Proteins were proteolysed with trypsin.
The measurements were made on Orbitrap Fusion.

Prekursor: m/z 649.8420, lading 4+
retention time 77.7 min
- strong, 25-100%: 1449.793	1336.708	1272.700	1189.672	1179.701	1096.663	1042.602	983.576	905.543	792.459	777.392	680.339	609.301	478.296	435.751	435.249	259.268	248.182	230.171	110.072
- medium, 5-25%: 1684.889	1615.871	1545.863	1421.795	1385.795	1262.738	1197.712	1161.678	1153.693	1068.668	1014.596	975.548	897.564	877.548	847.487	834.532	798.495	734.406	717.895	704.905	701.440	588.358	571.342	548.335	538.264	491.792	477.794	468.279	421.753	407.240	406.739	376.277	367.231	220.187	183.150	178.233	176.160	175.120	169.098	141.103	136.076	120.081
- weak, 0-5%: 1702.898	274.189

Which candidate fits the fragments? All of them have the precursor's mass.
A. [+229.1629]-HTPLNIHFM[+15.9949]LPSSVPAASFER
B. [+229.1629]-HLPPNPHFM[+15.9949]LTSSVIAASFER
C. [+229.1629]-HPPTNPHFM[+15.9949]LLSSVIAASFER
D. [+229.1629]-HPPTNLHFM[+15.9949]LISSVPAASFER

[+229.1629]-HTPLNIHFM[+15.9949]LPSSVPAASFER, choice A. Matching the b and y ions to the spectrum gives 13 for A, 5 for B, 5 for C and 6 for D.

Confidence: 0.99
Peak assignments: 110.072 -> immonium H | 120.081 -> immonium F | 141.103 -> int PA-CO | 169.098 -> int PA | 175.120 -> y1 | 230.171 -> tag ion | 367.231 -> b1 | 468.279 -> b2 | 538.264 -> y4 | 609.301 -> y5 | 680.339 -> y6 | 777.392 -> y7 | 792.459 -> b5 | 877.548 -> a6 | 905.543 -> b6 | 1042.602 -> b7 | 1161.678 -> a8 | 1189.672 -> b8 | 1336.708 -> b9 | 1385.795 -> b10-CH4SO | 1421.795 -> a10 | 1449.793 -> b10 | 1615.871 -> b12-H2O | 1702.898 -> b13-H2O